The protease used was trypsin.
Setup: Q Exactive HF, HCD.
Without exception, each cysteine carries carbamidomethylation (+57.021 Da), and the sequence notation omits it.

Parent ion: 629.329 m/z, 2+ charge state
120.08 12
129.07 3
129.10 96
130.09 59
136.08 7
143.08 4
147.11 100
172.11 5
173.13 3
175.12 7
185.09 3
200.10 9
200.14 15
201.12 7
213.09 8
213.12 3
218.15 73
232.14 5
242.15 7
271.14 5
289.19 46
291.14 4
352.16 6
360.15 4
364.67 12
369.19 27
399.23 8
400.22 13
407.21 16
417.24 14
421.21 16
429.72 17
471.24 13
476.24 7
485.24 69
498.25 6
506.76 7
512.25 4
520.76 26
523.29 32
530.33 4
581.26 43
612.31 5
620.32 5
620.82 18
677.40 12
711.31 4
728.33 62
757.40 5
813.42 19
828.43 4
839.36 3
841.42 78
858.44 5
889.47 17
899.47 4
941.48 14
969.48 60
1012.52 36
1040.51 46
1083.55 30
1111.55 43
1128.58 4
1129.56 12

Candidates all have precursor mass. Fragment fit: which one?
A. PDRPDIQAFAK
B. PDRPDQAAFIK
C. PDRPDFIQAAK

C
Matching the b and y ions to the spectrum gives 12 for A, 9 for B and 21 for C.

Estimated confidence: 99%
Peak annotations: 120.08 (Imm-F), 129.10 (y_1-H2O), 130.09 (y_1-NH3), 143.08 (int(AA)), 147.11 (y_1), 172.11 (int(QA-CO)), 185.09 (a_2), 200.10 (int(QA)), 200.14 (y_2-H2O), 201.12 (y_2-NH3), 213.09 (b_2), 218.15 (y_2), 242.15 (int(IQ)), 271.14 (int(QAA)), 289.19 (y_3), 291.14 (b_5(2+)), 352.16 (b_3-NH3), 360.15 (int(PDF)), 364.67 (b_6(2+)), 369.19 (b_3), 399.23 (y_4-H2O), 400.22 (y_4-NH3), 417.24 (y_4), 421.21 (b_7(2+)), 476.24 (b_8-H2O(2+)), 485.24 (b_8(2+)), 512.25 (b_9-NH3(2+)), 520.76 (b_9(2+)), 523.29 (y_9(2+)), 530.33 (y_5), 581.26 (b_5), 620.32 (parent-H2O(2+)), 620.82 (parent-NH3(2+)), 677.40 (y_6), 711.31 (b_6-NH3), 728.33 (b_6), 813.42 (a_7), 841.42 (b_7), 889.47 (y_8), 941.48 (a_8), 969.48 (b_8), 1012.52 (a_9), 1040.51 (b_9), 1083.55 (a_10), 1111.55 (b_10)